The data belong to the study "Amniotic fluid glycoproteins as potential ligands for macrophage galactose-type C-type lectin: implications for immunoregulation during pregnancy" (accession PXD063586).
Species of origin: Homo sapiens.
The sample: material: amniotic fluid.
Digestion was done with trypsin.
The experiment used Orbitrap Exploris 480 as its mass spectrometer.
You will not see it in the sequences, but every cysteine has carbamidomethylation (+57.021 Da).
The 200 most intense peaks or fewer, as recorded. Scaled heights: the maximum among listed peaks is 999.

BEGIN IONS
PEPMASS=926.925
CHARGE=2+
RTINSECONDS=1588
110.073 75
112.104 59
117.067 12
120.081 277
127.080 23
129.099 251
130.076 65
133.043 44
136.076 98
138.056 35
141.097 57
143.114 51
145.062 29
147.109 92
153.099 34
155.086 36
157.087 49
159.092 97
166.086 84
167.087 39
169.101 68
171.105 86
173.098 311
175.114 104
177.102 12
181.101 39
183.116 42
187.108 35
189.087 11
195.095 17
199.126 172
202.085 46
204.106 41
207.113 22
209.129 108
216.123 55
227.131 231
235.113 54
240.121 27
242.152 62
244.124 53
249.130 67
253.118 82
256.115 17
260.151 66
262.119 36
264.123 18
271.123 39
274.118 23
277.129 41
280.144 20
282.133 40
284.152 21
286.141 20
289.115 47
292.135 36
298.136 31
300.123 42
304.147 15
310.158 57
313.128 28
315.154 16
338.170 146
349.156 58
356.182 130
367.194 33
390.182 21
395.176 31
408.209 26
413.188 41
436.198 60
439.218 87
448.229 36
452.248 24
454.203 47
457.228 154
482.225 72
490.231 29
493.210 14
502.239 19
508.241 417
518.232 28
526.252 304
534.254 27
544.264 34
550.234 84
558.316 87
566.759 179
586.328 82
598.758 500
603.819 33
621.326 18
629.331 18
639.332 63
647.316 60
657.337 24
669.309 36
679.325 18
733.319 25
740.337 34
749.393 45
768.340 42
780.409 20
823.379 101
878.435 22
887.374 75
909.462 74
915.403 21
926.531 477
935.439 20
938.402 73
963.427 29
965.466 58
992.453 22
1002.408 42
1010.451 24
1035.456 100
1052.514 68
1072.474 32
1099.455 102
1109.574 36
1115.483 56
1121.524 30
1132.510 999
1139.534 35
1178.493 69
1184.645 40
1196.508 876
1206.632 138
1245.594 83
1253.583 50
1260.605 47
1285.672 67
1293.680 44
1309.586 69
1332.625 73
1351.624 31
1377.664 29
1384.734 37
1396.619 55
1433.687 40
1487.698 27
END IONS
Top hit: (+26.02)-ISETSLPPDM(+15.99)YECLR
Probability: 0.85
Lower-ranked matches: none of these (0.15)
Mods: an acetaldehyde adduct on the N-terminus and oxidation on M10; Matched intensity: 42%; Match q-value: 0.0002; From protein: Lumican (LUM, P51884); Position in protein: 316-330; Organism: Homo sapiens; Observed mass: 1851.835 Da
Annotation: y9-CH4SO (1132.51), y9 (1196.51), y9^2+ (598.76), b5-H2O (526.25), y9-CH4SO^2+ (566.76), b4 (457.23), b3-H2O (338.17), b3 (356.18), b2-H2O (209.13), y8 (1099.46), y6-CH4SO (823.38), y8-CH4SO (1035.46), immonium Y (136.08), b4-H2O (439.22), y8^2+ (550.23), y10-CH4SO (1245.59), y6 (887.37), y11-CH4SO (1332.63), y7-CH4SO (938.40), y9-H2O (1178.49), y10 (1309.59), b6-H2O (639.33), y11 (1396.62), immonium C(cam) (133.04), y7 (1002.41), y3 (448.23), b5 (544.26), y5 (740.34), y8-CH4SO^2+ (518.23), b6 (657.34)